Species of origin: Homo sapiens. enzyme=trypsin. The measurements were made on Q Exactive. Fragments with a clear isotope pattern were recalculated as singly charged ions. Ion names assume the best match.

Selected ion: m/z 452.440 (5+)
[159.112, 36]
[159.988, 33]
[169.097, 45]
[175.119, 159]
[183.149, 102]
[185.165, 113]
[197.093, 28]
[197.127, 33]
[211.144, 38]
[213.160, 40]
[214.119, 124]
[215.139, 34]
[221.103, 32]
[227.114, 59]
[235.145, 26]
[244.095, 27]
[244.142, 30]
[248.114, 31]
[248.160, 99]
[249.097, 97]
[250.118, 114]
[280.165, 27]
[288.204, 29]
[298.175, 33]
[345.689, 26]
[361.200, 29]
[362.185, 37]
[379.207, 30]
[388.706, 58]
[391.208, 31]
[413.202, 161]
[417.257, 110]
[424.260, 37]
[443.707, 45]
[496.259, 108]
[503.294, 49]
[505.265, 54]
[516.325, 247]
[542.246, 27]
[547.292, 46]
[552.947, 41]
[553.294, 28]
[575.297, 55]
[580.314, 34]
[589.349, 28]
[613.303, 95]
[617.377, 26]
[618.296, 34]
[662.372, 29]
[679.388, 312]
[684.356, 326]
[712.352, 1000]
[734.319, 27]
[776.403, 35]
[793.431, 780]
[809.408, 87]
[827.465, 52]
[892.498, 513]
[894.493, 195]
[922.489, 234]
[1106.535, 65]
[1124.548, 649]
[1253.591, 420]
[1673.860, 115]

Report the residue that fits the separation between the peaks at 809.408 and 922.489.
With a residue mass of 113.084, leucine or isoleucine (L/I) matches the gap of 113.081.

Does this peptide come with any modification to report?
No reportable modification.

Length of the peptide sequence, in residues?
It has 19 residues.

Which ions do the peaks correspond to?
{"y1": 175.119, "y3": 417.257, "y4": 516.325, "y5": 679.388, "y6": 793.431, "y7": 892.498, "y7^3+": 298.175, "y8^2+": 503.294, "b2": 244.142, "b5": 575.297, "b6": 712.352, "b7": 809.408, "b8": 922.489, "b9^2+": 505.265, "b10": 1124.548, "b11": 1253.591, "y6-NH3": 776.403, "y6-NH3^2+": 388.706, "b2-NH3": 227.114, "b9-H2O^2+": 496.259, "b10-H2O": 1106.535, "b11-H2O^2+": 618.296, "a6": 684.356, "a8": 894.493, "int(PL-CO)": 183.149, "int(LV-CO)": 185.165, "int(PL)": 211.144, "int(LV)": 213.160, "int(VN)": 214.119, "int(PLSD)": 413.202, "int(PLSDE)": 542.246}

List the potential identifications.
SRPSFHPLSDELVNYVNKR, 99%

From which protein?
Cathepsin B (CTSB, P07858), residues 19 to 37.